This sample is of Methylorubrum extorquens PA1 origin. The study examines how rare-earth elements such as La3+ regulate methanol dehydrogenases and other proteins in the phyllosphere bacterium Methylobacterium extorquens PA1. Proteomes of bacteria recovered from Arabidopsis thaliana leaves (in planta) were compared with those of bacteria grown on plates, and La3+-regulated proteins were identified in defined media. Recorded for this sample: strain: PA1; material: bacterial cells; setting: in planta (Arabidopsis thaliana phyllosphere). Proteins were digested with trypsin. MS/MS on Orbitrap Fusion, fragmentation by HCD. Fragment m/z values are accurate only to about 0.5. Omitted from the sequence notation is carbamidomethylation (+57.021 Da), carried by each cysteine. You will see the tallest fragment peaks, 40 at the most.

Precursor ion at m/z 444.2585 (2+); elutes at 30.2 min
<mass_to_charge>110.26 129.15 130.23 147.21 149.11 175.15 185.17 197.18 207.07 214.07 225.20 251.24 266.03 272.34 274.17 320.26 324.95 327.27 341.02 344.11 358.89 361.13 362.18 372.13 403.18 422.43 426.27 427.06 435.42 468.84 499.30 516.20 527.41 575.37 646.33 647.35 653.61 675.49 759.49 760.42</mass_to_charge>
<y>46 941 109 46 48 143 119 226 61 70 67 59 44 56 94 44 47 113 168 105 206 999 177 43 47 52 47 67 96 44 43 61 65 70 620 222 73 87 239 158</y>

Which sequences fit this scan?
1. KIAVDWR	0.99

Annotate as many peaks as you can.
{"175.15": "y1 +R", "361.13": "y2 +W", "575.37": "y4 +VD", "646.33": "y5 +A", "759.49": "y6 +I", "527.41": "b5", "225.20": "b2-NH3", "435.42": "precursor-H2O^2+", "362.18": "y2 iso1", "647.35": "y5 iso1"}

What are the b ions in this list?
b5.

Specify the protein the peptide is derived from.
PRC-barrel domain protein (TK0001_2618, A0A2N9AQ00), residues 161 to 167; number of other genes with the same peptide: 2.